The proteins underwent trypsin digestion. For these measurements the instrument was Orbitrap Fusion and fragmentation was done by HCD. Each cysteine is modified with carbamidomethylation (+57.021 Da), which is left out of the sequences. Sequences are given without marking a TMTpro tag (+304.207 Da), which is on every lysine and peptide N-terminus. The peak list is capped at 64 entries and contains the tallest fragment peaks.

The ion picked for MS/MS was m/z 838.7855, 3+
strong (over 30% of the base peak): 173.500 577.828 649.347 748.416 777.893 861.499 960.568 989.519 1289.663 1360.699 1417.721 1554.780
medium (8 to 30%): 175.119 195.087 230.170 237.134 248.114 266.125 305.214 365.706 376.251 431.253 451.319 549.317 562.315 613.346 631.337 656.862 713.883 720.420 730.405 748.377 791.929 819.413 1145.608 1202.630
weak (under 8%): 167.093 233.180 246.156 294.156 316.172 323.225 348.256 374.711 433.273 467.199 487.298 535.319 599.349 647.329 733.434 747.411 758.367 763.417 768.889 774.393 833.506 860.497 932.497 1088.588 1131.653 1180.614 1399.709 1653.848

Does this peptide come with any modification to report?
Modifications to report: none.

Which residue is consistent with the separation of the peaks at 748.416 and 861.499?
The distance between the peaks is 113.083, which fits the residue mass of leucine or isoleucine (L/I), 113.084.

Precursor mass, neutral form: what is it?
2513.335 Da, found by subtracting 1.00728 from the m/z and multiplying the difference by 3.

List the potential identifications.
1. AGESVLVHGASGGVGLATCQIAR [99%]

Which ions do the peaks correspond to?
167.09 is int(HG-CO) | 175.12 is y1 | 195.09 is int(HG) | 237.13 is int(VH) | 246.16 is y2 | 266.13 is int(HGA) | 294.16 is int(VHG) | 305.21 is whole tag | 348.26 is a1 | 376.25 is b1 | 433.27 is b2 | 487.30 is y4 | 549.32 is b8(2+) | 562.32 is b3 | 577.83 is b9(2+) | 613.35 is b10(2+) | 631.34 is b4-H2O | 647.33 is y5 | 649.35 is b4 | 656.86 is b11(2+) | 713.88 is b13(2+) | 720.42 is a5 | 730.41 is b5-H2O | 748.38 is y6 | 748.42 is b5 | 763.42 is b14(2+) | 768.89 is y16-H2O(2+) | 777.89 is y16(2+) | 791.93 is b15(2+) | 819.41 is y7 | 833.51 is a6 | 861.50 is b6 | 932.50 is y8 | 960.57 is b7 | 989.52 is y9 | 1088.59 is y10 | 1145.61 is y11 | 1202.63 is y12 | 1289.66 is y13 | 1360.70 is y14 | 1399.71 is y15-H2O | 1417.72 is y15 | 1554.78 is y16 | 1653.85 is y17

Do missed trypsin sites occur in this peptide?
No missed cleavages.